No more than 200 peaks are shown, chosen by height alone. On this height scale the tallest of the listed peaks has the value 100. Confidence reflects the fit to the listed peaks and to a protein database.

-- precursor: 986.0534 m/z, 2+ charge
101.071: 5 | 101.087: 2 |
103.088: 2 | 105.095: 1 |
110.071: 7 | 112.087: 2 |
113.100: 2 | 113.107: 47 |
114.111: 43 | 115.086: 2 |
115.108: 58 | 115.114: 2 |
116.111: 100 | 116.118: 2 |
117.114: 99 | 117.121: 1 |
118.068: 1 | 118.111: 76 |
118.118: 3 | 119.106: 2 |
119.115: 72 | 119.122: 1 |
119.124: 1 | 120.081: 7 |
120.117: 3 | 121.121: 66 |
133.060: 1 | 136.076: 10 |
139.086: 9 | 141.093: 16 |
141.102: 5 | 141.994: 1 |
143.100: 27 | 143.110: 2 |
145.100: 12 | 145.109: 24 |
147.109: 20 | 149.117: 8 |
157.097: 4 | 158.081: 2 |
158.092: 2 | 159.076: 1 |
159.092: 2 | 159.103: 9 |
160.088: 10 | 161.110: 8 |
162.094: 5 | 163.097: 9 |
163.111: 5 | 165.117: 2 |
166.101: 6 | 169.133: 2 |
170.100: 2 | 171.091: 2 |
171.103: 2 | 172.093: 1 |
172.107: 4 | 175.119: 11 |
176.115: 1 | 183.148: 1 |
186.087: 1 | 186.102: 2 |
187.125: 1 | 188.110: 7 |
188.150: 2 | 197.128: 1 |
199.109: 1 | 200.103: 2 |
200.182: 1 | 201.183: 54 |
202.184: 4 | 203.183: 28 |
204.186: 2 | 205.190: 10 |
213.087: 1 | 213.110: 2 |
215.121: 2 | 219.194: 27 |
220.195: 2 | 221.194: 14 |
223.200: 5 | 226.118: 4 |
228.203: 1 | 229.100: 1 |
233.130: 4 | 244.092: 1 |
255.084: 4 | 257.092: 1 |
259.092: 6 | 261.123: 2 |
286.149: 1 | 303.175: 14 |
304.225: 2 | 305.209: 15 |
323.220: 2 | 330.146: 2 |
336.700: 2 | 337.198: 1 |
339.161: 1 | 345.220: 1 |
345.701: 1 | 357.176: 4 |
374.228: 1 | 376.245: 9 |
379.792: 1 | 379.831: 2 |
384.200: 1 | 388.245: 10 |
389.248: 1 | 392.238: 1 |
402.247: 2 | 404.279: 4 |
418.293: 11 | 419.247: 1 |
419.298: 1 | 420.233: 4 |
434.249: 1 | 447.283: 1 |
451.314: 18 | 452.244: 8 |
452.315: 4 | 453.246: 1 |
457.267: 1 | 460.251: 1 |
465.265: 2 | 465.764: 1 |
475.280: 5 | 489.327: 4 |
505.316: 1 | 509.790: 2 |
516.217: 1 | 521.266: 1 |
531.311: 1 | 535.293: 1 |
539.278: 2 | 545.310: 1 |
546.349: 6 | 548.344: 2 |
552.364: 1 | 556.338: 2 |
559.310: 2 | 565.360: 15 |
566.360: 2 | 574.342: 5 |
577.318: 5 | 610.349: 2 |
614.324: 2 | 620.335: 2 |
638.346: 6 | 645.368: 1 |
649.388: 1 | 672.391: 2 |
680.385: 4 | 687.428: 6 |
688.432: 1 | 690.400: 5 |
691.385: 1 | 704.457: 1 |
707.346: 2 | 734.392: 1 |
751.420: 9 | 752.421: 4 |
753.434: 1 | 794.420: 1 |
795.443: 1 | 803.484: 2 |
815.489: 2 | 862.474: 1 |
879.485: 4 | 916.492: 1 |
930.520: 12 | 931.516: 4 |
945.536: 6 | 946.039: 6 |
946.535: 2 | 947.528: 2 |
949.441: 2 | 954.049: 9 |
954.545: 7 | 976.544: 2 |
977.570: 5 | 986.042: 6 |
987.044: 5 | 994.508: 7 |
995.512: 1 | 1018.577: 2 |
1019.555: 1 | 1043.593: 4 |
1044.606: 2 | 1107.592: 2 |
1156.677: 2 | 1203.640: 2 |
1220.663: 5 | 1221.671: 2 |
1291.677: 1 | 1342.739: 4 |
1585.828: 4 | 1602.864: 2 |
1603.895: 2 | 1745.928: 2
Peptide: [iTRAQ8plex]-M[Oxidation]SVLQDLIADK[iTRAQ8plex]N [90%]
Formula: C71[13C]14H147N21[15N]2O27S
Precursor mass error: -2.3 ppm
Protein match: Photosystem II extrinsic protein (psbQ, B0JWU3)
Residues: 55-66
Neutral mass: 1970.092 Da
Specificity: one end was not made by the enzyme
Order taken from the database: none
Ion assignments: 133.060 [y1], 565.360 [y2], 680.385 [y3], 977.570 [y6], 452.244 [b1], 539.278 [b2], 638.346 [b3], 751.420 [b4], 879.485 [b5], 994.508 [b6], 1107.592 [b7], 1220.663 [b8], 734.392 [y4-17], 475.280 [b2-64], 521.266 [b2-18], 574.342 [b3-64], 620.335 [b3-18], 687.428 [b4-64], 815.489 [b5-64], 862.474 [b5-17], 1043.593 [b7-64], 1156.677 [b8-64], 1203.640 [b8-17], 1342.739 [b10-64], 610.349 [a3], 954.049 [p-64^2], 986.042 [p^2], 101.071 [imm. Q], 305.209 [tag ion], 113.107 [reporter ion], 114.111 [reporter ion], 115.108 [reporter ion], 115.114 [reporter ion], 116.111 [reporter ion], 116.118 [reporter ion], 117.114 [reporter ion], 117.121 [reporter ion], 118.111 [reporter ion], 118.118 [reporter ion], 119.106 [reporter ion], 119.115 [reporter ion], 119.122 [reporter ion], 120.117 [reporter ion], 121.121 [reporter ion], 453.246 [b1 isotope], 566.360 [y2 isotope], 688.432 [b4-64 isotope], 752.421 [b4 isotope], 954.545 [p-64^2 isotope], 995.512 [b6 isotope], 1221.671 [b8 isotope]

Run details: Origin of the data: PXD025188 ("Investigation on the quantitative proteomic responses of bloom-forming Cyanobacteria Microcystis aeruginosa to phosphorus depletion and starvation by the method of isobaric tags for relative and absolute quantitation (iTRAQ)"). Source species: Microcystis aeruginosa. Sample conditions: strain: FACHB-905; material: cells; medium: BG-11 with varied phosphorus; time: 7 days; mixed conditions: phosphorus 5.4 mg/L (2 replicates), 0.054 mg/L (3 replicates), 0 mg/L (3 replicates); fraction: SCX fraction 6. The enzyme used for digestion was trypsin. Precursors were fragmented using HCD; instrument: Q Exactive HF.